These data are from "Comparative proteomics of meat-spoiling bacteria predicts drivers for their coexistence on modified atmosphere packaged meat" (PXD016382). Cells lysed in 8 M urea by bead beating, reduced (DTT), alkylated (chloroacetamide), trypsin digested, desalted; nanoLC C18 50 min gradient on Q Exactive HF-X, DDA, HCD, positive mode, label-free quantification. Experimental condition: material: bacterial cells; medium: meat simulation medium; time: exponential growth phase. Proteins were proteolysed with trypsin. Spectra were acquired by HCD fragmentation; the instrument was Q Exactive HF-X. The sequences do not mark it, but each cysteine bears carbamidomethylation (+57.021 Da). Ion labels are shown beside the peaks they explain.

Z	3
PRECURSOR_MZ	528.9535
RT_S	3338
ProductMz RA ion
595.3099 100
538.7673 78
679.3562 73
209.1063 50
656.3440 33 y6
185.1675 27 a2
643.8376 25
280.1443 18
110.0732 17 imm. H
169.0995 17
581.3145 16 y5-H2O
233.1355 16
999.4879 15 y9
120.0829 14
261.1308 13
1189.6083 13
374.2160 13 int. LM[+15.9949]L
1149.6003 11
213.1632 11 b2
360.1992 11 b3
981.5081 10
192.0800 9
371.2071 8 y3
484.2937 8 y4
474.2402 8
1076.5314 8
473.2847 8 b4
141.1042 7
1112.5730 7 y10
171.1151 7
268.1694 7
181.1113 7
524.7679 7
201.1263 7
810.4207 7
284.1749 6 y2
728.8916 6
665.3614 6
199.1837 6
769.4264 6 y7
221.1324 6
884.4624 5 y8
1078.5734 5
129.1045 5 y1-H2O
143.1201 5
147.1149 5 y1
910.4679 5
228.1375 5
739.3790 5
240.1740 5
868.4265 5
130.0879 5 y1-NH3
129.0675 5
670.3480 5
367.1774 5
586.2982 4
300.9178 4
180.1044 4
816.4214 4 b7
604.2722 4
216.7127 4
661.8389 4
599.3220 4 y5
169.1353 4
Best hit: VLM[+15.9949]LIDDIGDLSHK - probable
PTMs: oxidation on M3 | Elemental formula: C69H117N17O23S | Calculated monoisotopic mass: 1583.8229 Da | Error: +9.9 ppm | Matched intensity: 26% | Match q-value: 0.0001 | From protein: LysR family transcriptional regulator (BTBSAS_20167, A0A1D2KZ27) | Position in protein: 71-84